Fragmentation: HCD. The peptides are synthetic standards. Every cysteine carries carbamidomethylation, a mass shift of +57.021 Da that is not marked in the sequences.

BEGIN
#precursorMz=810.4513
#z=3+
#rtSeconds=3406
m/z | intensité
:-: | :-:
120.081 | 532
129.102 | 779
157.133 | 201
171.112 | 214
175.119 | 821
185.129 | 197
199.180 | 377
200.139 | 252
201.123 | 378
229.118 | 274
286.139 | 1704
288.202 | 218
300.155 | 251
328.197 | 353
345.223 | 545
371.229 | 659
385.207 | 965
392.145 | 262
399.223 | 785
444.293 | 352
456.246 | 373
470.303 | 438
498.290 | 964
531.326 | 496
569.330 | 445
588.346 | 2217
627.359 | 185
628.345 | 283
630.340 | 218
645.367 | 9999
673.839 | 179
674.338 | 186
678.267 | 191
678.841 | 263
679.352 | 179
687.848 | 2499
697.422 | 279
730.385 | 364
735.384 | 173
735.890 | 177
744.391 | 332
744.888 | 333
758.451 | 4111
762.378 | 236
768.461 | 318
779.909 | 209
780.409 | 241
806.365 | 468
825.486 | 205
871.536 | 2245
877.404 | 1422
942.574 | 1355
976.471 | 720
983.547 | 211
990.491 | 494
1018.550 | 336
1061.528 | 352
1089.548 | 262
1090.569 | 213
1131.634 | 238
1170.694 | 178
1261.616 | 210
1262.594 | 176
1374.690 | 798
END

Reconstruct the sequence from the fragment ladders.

The uncharged mass of the precursor at m/z 810.4513 (3+) is 2428.332 Da.

Series: y; read from: C-terminus; start: water plus a proton (19.018):
y1 175.119: +156.101 = R
y2 288.202: +113.083 = L/I
y3 345.223: +57.021 = G
y4 444.293: +99.070 = V
y5 531.326: +87.033 = S
y6 588.346: +57.020 = G
y7 645.367: +57.021 = G
y8 758.451: +113.084 = L/I
y9 871.536: +113.085 = L/I
y10 942.574: +71.038 = A
y12 1170.694: +228.120 = a gap that may be D + L/I, or E + V (this step gives no order)
Spacing between the final y ion and MH+: 1258.65 = an unread stretch

b ladder, starting at 1.007 for a proton, read from the N-terminus:
b2 171.112: +170.105 = a gap that may be A + V, or G + L/I (this step gives no order)
b3 286.139: +115.027 = D
b4 399.223: +113.084 = L/I
b5 498.290: +99.067 = V
b6 569.330: +71.040 = A
b7 697.422: +128.092 = K
b8 768.461: +71.039 = A
b9 825.486: +57.025 = G
b11 983.547: +158.061 = a gap that may be A + S, or G + T (this step gives no order)
b 1374.690: +391.143 = an unread stretch

Given the precursor mass, the b ion at 983.547 and the y ion at 1170.694 break bonds that are 276.11 apart: a gap that may be E + F (this step gives no order)
Given the precursor mass, the b ion at 1374.690 and the y ion at 1170.694 break bonds that are 115.04 apart: D
Given the precursor mass, the b ion at 1374.690 and the y ion at 942.574 break bonds that are 113.08 apart: L/I

Partial sequence: (170.105 Da)DLVAKAG(158.061 Da)(276.11 Da)DLALLGGSVGLR. L = Leu or Ile.

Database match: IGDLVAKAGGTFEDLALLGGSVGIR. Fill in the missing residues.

170.105 Da is IG, whose residues add up to 170.106.
158.061 Da is GT, whose residues add up to 158.069.
276.11 Da is FE, whose residues add up to 276.111.
Total: 2428.333 Da calculated, 2428.332 Da from the precursor.

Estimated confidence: 0.99
Fragment assignments: 645.367 -> y(7), 758.451 -> y(8), 687.848 -> b(14)^2, 871.536 -> y(9), 588.346 -> y(6), 286.139 -> b(3), 942.574 -> y(10), 385.207 -> internal GDLV, 498.290 -> b(5), 175.119 -> y(1), 1374.690 -> b(14), 399.223 -> b(4), 371.229 -> a(4), 345.223 -> y(3), 120.081 -> immonium F, 531.326 -> y(5), 569.330 -> b(6), 201.123 -> internal DL-28, 328.197 -> y(3)-17, 444.293 -> y(4), 744.888 -> b(15)^2 M+1, 744.391 -> b(15)^2, 768.461 -> b(8), 628.345 -> y(7)-17, 697.422 -> b(7), 229.118 -> internal DL, 678.841 -> b(14)-18^2, 392.145 -> internal FED, 200.139 -> internal AK, 300.155 -> internal DLA, 780.409 -> b(16)^2 M+1, 288.202 -> y(2), 630.340 -> b(13)^2, 171.112 -> b(2), 983.547 -> b(11), 779.909 -> b(16)^2, 825.486 -> b(9), 157.133 -> internal LA-28, 185.129 -> internal LA, 627.359 -> y(7)-18, 1170.694 -> y(12), 735.890 -> b(15)-18^2 M+1, 735.384 -> b(15)-18^2